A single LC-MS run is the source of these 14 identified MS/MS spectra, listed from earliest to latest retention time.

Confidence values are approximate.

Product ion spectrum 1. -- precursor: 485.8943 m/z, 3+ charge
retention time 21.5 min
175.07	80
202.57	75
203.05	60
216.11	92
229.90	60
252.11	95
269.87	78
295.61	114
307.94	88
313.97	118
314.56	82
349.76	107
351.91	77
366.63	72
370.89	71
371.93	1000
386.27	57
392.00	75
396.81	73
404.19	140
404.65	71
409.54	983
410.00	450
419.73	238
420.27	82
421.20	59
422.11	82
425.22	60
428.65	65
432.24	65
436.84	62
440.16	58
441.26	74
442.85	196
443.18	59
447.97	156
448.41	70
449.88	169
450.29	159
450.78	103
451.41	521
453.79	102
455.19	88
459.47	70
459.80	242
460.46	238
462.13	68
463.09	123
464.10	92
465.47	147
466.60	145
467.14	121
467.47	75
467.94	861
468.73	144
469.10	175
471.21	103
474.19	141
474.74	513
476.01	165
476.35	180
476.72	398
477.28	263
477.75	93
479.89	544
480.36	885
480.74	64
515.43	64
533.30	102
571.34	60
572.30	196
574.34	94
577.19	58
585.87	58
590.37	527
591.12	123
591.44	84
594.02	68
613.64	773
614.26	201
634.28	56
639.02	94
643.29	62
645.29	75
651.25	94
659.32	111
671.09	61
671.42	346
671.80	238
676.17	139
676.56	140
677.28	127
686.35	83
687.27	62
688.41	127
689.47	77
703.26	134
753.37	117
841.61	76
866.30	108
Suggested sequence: NDGREMYGETKR
Conf.: near certain
Modified residues: none
Molecular formula: C58H94N20O22S
What each peak is:
175.07	y(1)+
386.27	y(3)-H2O+
404.19	y(3)+
409.54	y(10)+++
442.85	y(7)++
443.18	b(4)+
479.89	precursor-H2O+++
533.30	y(4)+
572.30	b(5)+
590.37	y(5)+
613.64	y(10)++
671.42	y(11)++
703.26	b(6)+
753.37	y(6)+
866.30	b(7)+

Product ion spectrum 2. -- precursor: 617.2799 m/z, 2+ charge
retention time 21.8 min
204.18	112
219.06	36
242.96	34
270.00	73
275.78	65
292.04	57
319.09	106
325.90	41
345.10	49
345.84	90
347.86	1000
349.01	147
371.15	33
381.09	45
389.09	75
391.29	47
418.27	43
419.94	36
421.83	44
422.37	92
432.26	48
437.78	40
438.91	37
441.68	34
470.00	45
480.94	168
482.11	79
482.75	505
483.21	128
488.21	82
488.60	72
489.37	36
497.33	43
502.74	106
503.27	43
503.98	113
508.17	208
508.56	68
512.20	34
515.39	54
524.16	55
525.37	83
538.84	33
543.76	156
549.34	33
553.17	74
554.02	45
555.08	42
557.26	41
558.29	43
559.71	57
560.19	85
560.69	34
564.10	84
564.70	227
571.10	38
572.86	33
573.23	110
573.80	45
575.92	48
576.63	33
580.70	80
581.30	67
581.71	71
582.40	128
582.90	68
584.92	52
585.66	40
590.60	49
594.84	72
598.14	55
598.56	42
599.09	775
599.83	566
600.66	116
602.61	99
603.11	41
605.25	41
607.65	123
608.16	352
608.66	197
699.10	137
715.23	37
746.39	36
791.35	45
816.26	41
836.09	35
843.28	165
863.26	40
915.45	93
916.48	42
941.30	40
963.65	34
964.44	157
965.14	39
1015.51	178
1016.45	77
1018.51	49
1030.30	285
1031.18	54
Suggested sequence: FAGDGSSGHVDGK
Conf.: near certain
Modified residues: none
Molecular formula: C51H76N16O20
What each peak is:
204.18	y(2)+
219.06	b(2)+
319.09	y(3)+
418.27	y(4)+
422.37	y(9)++
508.17	y(11)++
543.76	y(12)++
608.16	precursor-H2O++
699.10	y(7)+
816.26	b(9)+
843.28	y(9)+
915.45	b(10)+
916.48	b(10)+ 13C
941.30	y(10)-NH3+
1015.51	y(11)+
1016.45	y(11)+ 13C
1030.30	b(11)+
1031.18	b(11)+ 13C

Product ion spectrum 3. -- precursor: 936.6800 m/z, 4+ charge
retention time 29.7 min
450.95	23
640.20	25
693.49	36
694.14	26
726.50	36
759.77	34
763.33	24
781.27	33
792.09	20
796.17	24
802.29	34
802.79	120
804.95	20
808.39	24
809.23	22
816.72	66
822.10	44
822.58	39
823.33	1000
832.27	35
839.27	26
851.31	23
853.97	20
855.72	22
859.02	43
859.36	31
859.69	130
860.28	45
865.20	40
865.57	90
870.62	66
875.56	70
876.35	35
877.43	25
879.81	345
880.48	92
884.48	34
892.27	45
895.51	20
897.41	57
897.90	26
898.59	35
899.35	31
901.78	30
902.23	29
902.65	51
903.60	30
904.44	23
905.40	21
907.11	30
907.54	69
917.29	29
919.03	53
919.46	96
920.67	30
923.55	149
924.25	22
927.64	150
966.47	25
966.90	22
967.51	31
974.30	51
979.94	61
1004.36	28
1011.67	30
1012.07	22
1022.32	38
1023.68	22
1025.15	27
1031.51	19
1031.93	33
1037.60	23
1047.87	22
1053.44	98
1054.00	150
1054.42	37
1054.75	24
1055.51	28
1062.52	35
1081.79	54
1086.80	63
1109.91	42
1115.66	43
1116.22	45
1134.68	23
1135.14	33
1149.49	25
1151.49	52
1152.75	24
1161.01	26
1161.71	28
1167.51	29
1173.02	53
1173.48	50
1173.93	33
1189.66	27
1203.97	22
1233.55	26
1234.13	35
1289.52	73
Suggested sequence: EVNGSVSHDEIGDESKEVNGGSTHKEVDDTQSTTR
Conf.: near certain
Modified residues: none
Molecular formula: C149H239N47O66
What each peak is:
802.79	y(14)++ or y(22)+++
808.39	y(7)+
923.55	y(8)+
1053.44	y(29)+++
1151.49	y(10)+
1167.51	b(11)+

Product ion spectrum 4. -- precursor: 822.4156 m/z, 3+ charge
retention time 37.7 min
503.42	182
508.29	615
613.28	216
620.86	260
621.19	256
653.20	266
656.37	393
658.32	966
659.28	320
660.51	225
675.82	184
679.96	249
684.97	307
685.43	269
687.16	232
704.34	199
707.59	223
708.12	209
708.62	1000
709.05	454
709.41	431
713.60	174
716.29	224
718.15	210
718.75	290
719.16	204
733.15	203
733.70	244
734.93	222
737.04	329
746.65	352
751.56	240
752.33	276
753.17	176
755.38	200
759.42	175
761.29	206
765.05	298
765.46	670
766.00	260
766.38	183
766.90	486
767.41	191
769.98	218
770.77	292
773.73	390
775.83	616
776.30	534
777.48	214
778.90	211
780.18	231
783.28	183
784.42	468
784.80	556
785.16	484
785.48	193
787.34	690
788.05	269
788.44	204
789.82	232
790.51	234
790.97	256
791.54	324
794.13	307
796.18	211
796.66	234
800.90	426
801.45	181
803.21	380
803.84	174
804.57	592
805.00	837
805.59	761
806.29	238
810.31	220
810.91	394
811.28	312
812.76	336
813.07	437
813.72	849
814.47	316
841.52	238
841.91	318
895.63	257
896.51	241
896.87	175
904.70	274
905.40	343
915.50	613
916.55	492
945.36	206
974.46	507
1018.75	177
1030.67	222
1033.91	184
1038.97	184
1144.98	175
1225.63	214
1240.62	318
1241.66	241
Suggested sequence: FGNAEHKPTDKPLDQEPMLAAR
Conf.: near certain
Modified residues: none
Molecular formula: C107H169N31O34S
What each peak is:
613.28	b(11)++
620.86	y(11)++
656.37	b(6)+
658.32	y(6)+
659.28	y(6)+ 13C
684.97	y(12)++
718.75	b(13)++
773.73	y(21)+++
775.83	b(14)++
784.42	b(7)+
787.34	y(7)+
841.91	y(15)++
904.70	b(16)++
905.40	y(16)++
915.50	y(8)+
974.46	y(17)++
1018.75	b(18)++
1030.67	y(9)+
1225.63	b(11)+
1240.62	y(11)+
1241.66	y(11)+ 13C

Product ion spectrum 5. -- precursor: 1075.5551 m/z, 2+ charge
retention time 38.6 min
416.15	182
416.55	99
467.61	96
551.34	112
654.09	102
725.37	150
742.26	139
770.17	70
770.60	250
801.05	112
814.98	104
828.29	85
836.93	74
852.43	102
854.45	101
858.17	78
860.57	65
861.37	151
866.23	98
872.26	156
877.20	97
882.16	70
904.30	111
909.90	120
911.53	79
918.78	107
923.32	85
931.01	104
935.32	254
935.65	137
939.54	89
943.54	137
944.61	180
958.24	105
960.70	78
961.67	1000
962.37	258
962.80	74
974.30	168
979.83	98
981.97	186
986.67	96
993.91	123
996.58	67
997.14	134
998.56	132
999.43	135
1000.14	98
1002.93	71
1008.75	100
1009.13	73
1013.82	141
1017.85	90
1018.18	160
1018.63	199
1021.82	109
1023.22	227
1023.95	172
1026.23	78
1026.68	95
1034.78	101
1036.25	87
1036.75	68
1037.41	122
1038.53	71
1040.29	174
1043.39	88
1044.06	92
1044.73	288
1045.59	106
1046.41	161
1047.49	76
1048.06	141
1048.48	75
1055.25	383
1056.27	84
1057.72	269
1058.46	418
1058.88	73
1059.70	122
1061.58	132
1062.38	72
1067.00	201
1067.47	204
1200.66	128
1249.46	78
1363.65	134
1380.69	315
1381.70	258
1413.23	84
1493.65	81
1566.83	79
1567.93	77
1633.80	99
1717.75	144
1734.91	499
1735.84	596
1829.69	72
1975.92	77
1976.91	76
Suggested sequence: RTGPSSALPGPSPQQASDQLR
Conf.: very likely
Modified residues: none
Molecular formula: C89H148N30O32
What each peak is:
416.15	y(3)+
770.60	b(8)+
918.78	y(18)++
1363.65	y(13)-NH3+
1380.69	y(13)+
1381.70	y(13)+ 13C
1493.65	y(14)+
1633.80	y(16)-H2O+
1717.75	b(18)-NH3+
1734.91	b(18)+
1735.84	b(18)+ 13C

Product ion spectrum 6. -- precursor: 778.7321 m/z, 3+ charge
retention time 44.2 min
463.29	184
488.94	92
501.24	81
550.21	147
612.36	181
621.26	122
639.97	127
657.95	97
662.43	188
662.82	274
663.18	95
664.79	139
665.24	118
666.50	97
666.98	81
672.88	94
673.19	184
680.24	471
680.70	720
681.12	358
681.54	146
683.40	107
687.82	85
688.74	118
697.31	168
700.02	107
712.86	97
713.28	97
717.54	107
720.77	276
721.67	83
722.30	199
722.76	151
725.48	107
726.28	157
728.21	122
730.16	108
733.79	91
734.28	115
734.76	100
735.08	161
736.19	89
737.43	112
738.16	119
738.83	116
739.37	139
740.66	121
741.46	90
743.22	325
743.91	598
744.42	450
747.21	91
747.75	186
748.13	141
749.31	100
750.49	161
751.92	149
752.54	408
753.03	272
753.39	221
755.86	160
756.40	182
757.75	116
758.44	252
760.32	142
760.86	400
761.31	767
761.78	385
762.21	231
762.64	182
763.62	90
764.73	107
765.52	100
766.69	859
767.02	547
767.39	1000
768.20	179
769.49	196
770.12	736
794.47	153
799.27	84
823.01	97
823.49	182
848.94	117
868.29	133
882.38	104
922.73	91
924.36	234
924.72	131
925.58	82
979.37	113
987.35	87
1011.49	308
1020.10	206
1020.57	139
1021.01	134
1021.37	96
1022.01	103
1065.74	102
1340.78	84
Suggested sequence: KPQDVLLSINNTSTSDASTSAGK
Conf.: near certain
Modified residues: none
Molecular formula: C96H164N28O39
What each peak is:
463.29	y(5)+
550.21	y(6)+
621.26	y(7)+
756.40	b(14)++
794.47	b(7)+
823.49	y(9)+
924.36	y(10)+
1011.49	y(11)+

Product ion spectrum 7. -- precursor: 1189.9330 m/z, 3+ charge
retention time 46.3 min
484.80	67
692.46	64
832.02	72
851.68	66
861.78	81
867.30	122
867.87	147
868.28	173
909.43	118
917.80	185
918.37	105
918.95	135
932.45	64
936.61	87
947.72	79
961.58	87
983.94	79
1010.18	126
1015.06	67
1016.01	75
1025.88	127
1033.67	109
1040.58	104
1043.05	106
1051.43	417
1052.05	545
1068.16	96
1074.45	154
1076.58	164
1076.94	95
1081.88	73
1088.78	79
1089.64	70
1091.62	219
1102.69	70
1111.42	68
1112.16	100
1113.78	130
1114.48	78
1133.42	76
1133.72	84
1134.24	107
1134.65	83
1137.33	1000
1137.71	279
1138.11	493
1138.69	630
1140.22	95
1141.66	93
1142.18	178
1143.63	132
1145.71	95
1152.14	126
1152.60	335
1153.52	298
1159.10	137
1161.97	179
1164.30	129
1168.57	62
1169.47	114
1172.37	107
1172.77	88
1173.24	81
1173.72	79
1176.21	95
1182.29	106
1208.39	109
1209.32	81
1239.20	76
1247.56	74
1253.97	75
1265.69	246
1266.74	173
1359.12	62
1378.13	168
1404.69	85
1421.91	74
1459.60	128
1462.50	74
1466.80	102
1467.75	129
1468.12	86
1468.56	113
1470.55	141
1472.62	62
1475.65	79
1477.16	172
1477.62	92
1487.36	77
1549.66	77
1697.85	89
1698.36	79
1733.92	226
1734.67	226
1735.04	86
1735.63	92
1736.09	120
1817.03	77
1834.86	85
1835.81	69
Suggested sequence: SESALKPAAPIGNTEPGTLPSGAGVSSPSSSTPASTTR
Conf.: very likely
Modified residues: none
Molecular formula: C149H247N43O58
What each peak is:
861.78	b(18)++
867.87	y(19)++
918.37	b(19)++
1010.18	b(21)++
1051.43	y(23)++
1074.45	b(23)++ or y(11)-NH3+
1091.62	y(11)+
1102.69	b(24)++
1152.60	b(25)++
1239.20	b(27)++
1247.56	y(13)-H2O+
1265.69	y(13)+
1266.74	y(13)+ 13C
1404.69	y(15)-NH3+
1421.91	y(15)+
1466.80	b(15)+
1477.16	y(32)++
1549.66	y(17)+
1733.92	y(19)+
1817.03	b(19)-H2O+
1834.86	b(19)+
1835.81	b(19)+ 13C

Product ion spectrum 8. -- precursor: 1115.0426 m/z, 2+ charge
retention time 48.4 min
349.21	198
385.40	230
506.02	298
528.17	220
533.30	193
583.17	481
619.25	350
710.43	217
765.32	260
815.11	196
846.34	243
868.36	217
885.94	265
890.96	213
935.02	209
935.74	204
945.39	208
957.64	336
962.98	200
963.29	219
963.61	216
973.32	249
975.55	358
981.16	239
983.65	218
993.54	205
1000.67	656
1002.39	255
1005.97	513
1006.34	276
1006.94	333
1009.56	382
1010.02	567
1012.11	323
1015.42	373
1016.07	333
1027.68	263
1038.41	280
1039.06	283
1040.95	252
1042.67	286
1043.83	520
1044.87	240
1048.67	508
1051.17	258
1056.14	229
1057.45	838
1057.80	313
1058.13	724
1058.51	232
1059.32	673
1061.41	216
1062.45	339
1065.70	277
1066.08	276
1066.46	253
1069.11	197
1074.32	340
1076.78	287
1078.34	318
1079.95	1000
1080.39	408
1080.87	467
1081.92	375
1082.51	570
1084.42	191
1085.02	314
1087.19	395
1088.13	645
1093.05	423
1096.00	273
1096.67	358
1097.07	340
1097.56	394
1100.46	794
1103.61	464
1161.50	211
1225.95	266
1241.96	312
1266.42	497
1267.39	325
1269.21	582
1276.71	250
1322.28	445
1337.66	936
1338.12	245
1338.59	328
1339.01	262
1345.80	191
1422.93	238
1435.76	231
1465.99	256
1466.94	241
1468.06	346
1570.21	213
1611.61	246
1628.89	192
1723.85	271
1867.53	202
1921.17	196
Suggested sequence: [-17.0265]-QATTSEYKAYQEQVLSNSAK
Conf.: near certain
Modified residues: cyclisation to pyroglutamate on the N-terminus
Molecular formula: C96H149N25O36
What each peak is:
385.40	b(4)+
506.02	y(5)+
583.17	b(6)-H2O+
619.25	y(6)+
815.11	y(14)++
846.34	y(8)+
945.39	b(9)-H2O+
962.98	b(17)++
963.61	b(9)+
975.55	y(9)+
1103.61	y(10)+
1266.42	y(11)+
1267.39	y(11)+ 13C
1337.66	y(12)+
1465.99	y(13)+
1466.94	y(13)+ 13C
1628.89	y(14)+
1723.85	b(15)+

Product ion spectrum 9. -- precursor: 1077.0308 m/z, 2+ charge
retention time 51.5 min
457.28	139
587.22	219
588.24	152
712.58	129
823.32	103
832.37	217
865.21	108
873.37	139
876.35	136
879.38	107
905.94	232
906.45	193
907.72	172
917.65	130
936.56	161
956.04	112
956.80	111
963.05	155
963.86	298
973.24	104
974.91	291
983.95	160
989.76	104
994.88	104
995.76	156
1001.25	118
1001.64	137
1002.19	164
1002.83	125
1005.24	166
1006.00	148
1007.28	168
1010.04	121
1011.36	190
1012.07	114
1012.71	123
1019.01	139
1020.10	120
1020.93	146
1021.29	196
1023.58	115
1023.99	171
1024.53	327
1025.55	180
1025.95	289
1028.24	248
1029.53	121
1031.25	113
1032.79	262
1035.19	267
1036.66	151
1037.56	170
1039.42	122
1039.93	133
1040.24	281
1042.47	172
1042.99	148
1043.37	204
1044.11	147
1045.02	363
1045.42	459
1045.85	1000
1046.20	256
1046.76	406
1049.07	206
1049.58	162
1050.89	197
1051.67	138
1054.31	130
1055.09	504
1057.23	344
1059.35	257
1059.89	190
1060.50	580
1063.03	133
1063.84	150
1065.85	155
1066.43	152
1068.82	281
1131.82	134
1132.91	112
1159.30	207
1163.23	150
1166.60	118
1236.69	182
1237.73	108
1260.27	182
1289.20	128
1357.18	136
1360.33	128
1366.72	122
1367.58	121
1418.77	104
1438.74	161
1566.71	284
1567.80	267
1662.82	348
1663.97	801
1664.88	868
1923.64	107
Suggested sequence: TKNFPEAENVSAYDGLELR
Conf.: very likely
Modified residues: none
Molecular formula: C94H145N25O33
What each peak is:
587.22	y(5)+
936.56	y(8)+
1023.58	y(9)+
1236.69	y(11)+
1237.73	y(11)+ 13C
1566.71	b(14)+
1567.80	b(14)+ 13C
1662.82	y(15)+

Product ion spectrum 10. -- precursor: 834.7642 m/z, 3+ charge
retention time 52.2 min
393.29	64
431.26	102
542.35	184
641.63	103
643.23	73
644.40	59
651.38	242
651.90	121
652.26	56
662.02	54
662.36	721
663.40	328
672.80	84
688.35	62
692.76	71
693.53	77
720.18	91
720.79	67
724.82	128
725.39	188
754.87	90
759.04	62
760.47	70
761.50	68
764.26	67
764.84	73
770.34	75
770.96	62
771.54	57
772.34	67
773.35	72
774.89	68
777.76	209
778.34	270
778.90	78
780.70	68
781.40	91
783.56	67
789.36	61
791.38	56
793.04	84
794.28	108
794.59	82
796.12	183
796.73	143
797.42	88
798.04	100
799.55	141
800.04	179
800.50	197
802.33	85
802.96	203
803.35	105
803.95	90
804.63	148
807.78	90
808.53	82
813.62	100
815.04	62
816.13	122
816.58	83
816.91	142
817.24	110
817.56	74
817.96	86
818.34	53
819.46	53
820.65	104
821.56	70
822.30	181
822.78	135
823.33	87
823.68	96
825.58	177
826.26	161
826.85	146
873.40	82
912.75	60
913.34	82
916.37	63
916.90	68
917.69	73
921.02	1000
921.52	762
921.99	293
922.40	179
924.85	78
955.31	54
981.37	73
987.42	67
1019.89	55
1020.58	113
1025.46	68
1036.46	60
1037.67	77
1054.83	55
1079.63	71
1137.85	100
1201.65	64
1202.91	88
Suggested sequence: TKDFAVPPVVFPSGGSSGGANVQQR
Conf.: near certain
Modified residues: none
Molecular formula: C110H172N32O35
What each peak is:
431.26	y(3)+
651.38	y(14)++
662.36	b(6)+
663.40	b(6)+ 13C
693.53	b(13)++
724.82	y(15)++
772.34	y(7)+
794.28	b(16)++
916.37	y(9)+
921.02	y(19)++
1079.63	y(22)++
1201.65	b(11)+

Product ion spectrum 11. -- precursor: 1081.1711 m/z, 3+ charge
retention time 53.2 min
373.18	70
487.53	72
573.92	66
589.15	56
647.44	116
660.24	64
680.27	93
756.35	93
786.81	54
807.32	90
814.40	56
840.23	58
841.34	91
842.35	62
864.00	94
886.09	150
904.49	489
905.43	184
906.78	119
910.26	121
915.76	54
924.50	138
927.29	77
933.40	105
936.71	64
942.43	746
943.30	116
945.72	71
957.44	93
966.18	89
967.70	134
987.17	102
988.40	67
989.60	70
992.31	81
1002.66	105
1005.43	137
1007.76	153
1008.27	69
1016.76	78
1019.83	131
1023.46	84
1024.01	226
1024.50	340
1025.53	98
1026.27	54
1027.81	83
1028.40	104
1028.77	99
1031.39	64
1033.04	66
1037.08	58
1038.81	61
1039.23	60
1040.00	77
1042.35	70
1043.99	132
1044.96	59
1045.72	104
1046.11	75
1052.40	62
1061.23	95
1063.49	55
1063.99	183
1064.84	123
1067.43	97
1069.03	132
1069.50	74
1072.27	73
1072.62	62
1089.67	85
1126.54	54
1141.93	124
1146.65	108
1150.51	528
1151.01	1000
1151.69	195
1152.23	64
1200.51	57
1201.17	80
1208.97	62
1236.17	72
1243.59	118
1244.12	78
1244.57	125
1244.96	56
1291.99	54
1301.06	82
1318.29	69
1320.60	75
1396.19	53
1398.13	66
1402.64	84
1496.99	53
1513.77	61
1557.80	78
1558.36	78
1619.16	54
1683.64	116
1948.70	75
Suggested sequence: KSYFDDSVPSTPAYSTSDFGGKPFASETPR
Conf.: near certain
Modified residues: none
Molecular formula: C145H209N35O50
What each peak is:
373.18	y(3)+
573.92	y(11)++
589.15	y(5)+
647.44	y(12)++
660.24	y(6)+
756.35	b(6)+
807.32	y(7)+
814.40	b(15)-H2O++
904.49	y(8)+
905.43	y(8)+ 13C
942.43	b(8)+
943.30	b(8)+ 13C
957.44	b(27)+++
966.18	b(18)-H2O++
1008.27	y(19)++
1023.46	b(29)+++
1072.62	y(10)-NH3+
1089.67	y(10)+
1126.54	b(10)+
1146.65	y(11)+
1151.01	y(22)++
1243.59	y(24)++
1301.06	y(25)++
1513.77	y(28)++
1683.64	y(16)+
1948.70	b(18)+

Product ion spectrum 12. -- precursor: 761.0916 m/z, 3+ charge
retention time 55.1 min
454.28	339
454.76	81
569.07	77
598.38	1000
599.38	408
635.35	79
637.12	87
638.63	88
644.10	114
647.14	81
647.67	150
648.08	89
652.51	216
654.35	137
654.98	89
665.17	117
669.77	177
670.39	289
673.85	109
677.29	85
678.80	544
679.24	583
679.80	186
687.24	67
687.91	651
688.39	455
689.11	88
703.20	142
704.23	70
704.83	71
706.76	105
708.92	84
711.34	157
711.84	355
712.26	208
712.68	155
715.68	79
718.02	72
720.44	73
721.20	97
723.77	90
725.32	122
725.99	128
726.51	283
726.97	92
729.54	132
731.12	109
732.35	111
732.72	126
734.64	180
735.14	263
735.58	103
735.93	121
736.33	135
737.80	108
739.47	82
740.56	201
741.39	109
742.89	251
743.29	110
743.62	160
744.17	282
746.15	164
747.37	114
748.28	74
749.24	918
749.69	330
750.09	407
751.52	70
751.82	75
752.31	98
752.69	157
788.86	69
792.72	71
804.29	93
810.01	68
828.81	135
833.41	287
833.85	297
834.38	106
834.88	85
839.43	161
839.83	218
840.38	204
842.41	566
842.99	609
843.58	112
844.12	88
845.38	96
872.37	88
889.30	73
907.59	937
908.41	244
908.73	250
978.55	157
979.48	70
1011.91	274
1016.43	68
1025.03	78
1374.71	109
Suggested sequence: SIPHELPAVASNSAPVIPGPLSK
Conf.: very likely
Modified residues: none
Molecular formula: C103H169N27O31
What each peak is:
454.28	y(9)++
598.38	y(6)+
599.38	y(6)+ 13C
652.51	b(13)++
677.29	b(6)+
687.91	b(14)++
711.34	y(7)+
842.41	b(17)++
845.38	b(8)+
907.59	y(9)+
908.41	y(9)+ 13C
978.55	y(10)+
979.48	y(10)+ 13C
1374.71	b(14)+

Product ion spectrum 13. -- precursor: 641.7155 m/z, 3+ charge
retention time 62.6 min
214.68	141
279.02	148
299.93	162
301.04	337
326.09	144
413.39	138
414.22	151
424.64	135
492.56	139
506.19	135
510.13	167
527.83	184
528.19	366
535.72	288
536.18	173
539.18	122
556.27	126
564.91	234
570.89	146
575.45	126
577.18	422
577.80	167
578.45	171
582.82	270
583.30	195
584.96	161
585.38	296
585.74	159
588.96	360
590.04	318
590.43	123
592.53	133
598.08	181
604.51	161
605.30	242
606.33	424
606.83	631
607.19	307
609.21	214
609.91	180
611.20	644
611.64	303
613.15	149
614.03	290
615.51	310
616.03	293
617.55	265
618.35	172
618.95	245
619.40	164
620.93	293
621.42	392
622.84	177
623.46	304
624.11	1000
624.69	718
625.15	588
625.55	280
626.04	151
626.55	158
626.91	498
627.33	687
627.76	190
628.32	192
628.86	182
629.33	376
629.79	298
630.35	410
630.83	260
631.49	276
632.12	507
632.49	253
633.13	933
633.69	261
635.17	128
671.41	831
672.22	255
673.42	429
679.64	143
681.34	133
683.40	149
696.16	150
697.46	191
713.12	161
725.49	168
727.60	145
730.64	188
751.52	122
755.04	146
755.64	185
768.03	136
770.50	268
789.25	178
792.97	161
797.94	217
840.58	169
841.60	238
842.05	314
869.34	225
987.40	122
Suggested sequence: LQTGVNKLADLVGVTLGPK
Conf.: very likely
Modified residues: none
Molecular formula: C86H151N23O26
What each peak is:
301.04	y(3)+
414.22	y(4)+
577.18	b(11)++
627.33	b(12)++
671.41	y(7)+
672.22	y(7)+ 13C
713.12	y(14)++
755.64	b(15)++
770.50	y(8)+
840.58	b(17)++
841.60	y(17)++

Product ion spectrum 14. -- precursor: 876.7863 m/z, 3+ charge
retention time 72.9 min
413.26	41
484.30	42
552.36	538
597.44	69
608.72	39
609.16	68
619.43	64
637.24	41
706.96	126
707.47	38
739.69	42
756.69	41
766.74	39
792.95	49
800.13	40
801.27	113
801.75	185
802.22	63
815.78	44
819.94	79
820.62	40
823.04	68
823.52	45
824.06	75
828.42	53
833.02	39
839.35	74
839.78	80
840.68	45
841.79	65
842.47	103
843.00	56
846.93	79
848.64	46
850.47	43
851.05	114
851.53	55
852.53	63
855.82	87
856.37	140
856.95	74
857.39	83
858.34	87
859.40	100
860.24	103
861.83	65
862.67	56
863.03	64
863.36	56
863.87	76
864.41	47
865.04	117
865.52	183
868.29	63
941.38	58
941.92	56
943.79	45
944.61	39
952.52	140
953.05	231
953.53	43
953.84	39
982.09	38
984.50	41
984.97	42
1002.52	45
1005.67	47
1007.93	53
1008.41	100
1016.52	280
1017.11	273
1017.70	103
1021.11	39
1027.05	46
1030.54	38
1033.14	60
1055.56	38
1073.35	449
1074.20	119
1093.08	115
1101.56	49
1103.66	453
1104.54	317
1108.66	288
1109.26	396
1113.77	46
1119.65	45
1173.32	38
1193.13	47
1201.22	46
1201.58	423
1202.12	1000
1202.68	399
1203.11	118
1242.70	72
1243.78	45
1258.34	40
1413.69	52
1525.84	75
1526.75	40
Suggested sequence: LLGEALQC[+57.0215]VEELGLPSYHPEFVK
Conf.: near certain
Modified residues: carbamidomethylation on C8
Molecular formula: C120H186N28O36S
Source protein: Eukaryotic translation initiation factor isoform 4G-1 (EIF(ISO)4G1, Q93ZT6)
Location: 633-655
What each peak is:
413.26	b(4)+
484.30	b(5)+
552.36	y(9)++
597.44	b(6)+
619.43	y(5)+
706.96	b(13)++
801.75	y(21)+++
823.04	y(14)++
855.82	b(16)++
952.52	y(16)++
984.50	b(9)+
1005.67	b(18)++
1016.52	y(17)++
1073.35	y(18)++
1103.66	y(9)+
1104.54	y(9)+ 13C
1108.66	y(19)++
1173.32	y(20)++
1201.58	y(21)++
1242.70	b(11)+
1243.78	b(11)+ 13C
1258.34	y(22)++
1525.84	b(14)+
1526.75	b(14)+ 13C

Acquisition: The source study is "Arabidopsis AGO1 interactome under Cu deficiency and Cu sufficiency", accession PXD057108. The sample originates from Arabidopsis thaliana. Conditions of this sample: strain: Col-0; material: seedlings; time: 12 days growth; extract: Strep-Tactin affinity purification of TST-AGO1 complexes. The proteins had been digested by trypsin. Precursors were fragmented using CID; instrument: Orbitrap Fusion. Low-resolution MS/MS; allow 0.5 m/z on fragment masses.